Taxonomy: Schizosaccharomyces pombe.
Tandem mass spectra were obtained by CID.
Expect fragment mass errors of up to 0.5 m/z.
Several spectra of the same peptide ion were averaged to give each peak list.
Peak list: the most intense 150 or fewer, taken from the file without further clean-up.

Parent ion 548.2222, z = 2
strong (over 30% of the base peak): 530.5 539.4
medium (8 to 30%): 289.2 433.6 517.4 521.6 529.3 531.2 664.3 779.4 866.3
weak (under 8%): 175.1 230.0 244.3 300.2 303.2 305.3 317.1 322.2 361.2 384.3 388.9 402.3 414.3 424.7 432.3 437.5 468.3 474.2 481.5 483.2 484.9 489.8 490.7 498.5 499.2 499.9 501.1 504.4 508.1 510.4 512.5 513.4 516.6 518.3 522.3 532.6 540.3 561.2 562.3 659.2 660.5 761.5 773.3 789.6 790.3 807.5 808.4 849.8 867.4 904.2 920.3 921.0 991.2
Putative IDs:
- DNSDM(+15.99)DLNR (prob. 99%)
Mods: oxidation on M5
Backbone bonds with an ion: 8 of 8
Protein match: Serine/threonine-protein kinase sck2 (sck2, Q10364)
Protein positions: 626-634
Taxon: Schizosaccharomyces pombe
Assignments:
175.1  y1
402.3  y3
517.4  y4
664.3  y5
779.4  y6
866.3  y7
433.6  y7++
490.7  y8++
230.0  b2
317.1  b3
432.3  b4
807.5  b7
562.3  b5-NH3
790.3  b7-NH3
904.2  b8-NH3
289.2  y2 or a3
539.4  precursor-H2O++
518.3  y4 M+1
808.4  b7 M+1
867.4  y7 M+1